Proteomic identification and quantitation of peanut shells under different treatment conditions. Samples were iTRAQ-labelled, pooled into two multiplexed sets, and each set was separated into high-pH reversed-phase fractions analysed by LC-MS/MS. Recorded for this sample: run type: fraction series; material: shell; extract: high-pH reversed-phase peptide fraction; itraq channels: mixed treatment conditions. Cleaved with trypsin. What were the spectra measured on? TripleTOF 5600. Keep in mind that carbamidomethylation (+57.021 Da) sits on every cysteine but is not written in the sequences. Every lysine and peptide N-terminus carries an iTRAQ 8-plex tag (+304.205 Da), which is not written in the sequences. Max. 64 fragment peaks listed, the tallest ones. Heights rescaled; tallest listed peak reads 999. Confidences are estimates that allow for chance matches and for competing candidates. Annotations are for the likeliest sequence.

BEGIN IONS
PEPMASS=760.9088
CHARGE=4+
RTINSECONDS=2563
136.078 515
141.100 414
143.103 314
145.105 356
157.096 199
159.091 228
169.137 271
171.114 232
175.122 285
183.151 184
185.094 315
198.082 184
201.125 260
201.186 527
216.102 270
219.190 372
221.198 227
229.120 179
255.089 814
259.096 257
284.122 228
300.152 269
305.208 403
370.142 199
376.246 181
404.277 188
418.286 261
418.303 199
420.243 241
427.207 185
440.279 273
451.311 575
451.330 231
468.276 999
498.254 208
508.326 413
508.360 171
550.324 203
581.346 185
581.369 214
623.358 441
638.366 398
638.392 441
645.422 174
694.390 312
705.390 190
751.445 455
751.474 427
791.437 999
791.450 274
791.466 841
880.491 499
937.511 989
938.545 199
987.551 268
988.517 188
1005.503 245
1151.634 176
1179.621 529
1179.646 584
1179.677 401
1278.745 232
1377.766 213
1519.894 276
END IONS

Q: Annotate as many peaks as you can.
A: 451.311 (y1), 508.326 (y2), 623.358 (y3), 694.390 (y4), 791.450 (y5), 987.551 (y7), 468.276 (b1), 581.369 (b2), 638.392 (b3), 751.474 (b4), 880.491 (b5), 937.511 (b6), 1179.646 (b8), 1278.745 (b9), 1377.766 (b10), 440.279 (a1), 284.122 (int(PAD)), 300.152 (int(GLE)), 136.078 (imm Y), 305.208 (cleaved tag)

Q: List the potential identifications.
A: YIGLEGLEVVNTTTMQPVPADGK
Certainty: 0.99

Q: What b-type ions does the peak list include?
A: b1, b2, b3, b4, b5, b6, b8, b9 and b10.

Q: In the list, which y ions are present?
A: y1, y2, y3, y4, y5 and y7.

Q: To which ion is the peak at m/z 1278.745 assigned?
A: The annotation at m/z 1278.745 is b9, which stands for the first 9 residues (YIGLEGLEV), charge 1+.